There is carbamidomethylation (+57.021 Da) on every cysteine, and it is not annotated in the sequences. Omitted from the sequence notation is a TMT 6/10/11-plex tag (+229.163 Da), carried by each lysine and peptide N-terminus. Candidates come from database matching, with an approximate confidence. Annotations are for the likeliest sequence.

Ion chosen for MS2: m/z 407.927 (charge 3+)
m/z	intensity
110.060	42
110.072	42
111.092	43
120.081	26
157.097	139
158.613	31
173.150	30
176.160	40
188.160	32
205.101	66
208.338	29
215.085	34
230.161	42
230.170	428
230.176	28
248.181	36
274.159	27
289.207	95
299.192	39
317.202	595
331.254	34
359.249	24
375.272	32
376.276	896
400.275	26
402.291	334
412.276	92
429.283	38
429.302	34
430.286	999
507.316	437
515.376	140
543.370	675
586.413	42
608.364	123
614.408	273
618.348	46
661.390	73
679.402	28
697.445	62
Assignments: 230.170 -> cleaved tag; 289.207 -> a1; 317.202 -> b1; 359.249 -> y1-NH3; 376.276 -> y1; 402.291 -> a2; 412.276 -> b2-H2O; 430.286 -> b2; 507.316 -> y2; 515.376 -> a3; 543.370 -> b3; 586.413 -> a4; 608.364 -> y3; 614.408 -> b4; 661.390 -> y4-H2O; 679.402 -> y4; 697.445 -> b5-H2O
Ranked matches:
1) SLLATMK, almost certain
Modifications: only the fixed ones; Backbone bonds with an ion: 6 of 6; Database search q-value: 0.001; Order not fixed by the main ion series: none

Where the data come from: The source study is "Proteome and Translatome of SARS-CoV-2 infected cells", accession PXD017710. The sample material stems from Homo sapiens. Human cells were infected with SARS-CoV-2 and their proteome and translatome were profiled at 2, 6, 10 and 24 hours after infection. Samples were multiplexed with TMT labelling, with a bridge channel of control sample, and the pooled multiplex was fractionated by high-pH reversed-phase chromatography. Methanol/chloroform precipitation, urea lysis, LysC/trypsin digestion, C18 SepPak desalting, TMT labelling, pooling, high-pH reversed-phase fractionation (8 fractions); Q Exactive HF. Recorded for this sample: run type: fraction series; material: cells; fraction: 8. Proteolytic enzyme: trypsin. Instrument: Q Exactive HF (fragmentation by HCD).